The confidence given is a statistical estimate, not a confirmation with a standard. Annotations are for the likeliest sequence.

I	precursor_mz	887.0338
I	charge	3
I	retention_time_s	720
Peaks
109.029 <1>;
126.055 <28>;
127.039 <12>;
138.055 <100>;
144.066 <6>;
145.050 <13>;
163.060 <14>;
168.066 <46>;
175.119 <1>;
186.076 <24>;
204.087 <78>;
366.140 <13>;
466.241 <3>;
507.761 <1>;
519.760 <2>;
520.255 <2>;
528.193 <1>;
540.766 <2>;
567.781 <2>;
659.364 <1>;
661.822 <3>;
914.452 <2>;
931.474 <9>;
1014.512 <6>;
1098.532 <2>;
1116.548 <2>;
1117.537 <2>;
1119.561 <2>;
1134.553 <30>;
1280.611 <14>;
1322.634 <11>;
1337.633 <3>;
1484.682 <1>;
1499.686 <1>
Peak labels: 175.119 -> y1 +R, 659.364 -> y5, 138.055 -> oxonium HexNAc fragment, 144.066 -> oxonium HexNAc fragment, 168.066 -> oxonium HexNAc-2H2O, 186.076 -> oxonium HexNAc-H2O, 204.087 -> oxonium HexNAc, 366.140 -> oxonium HexHexNAc, 466.241 -> Y0²⁺, 528.193 -> oxonium Hex2HexNAc, 567.781 -> Y1²⁺, 931.474 -> Y0, 1134.553 -> Y1, 1280.611 -> Y1+Fuc, 1337.633 -> Y2, 1499.686 -> Y3
Sequence: N[+1727.6130]GTHAIYR [90%]
Molecular formula: C106H171N17O61
Theoretical neutral mass: 2658.0801 Da
Precursor mass error: -0.2 ppm
Backbone bonds with an ion: 2 of 7
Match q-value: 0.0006
Organism: Mus musculus
Measured neutral mass: 2658.080 Da

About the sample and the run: The sample is from Mus musculus. The sample: material: pancreas. Proteins were subjected to digestion with trypsin. Spectra from LTQ Orbitrap Velos.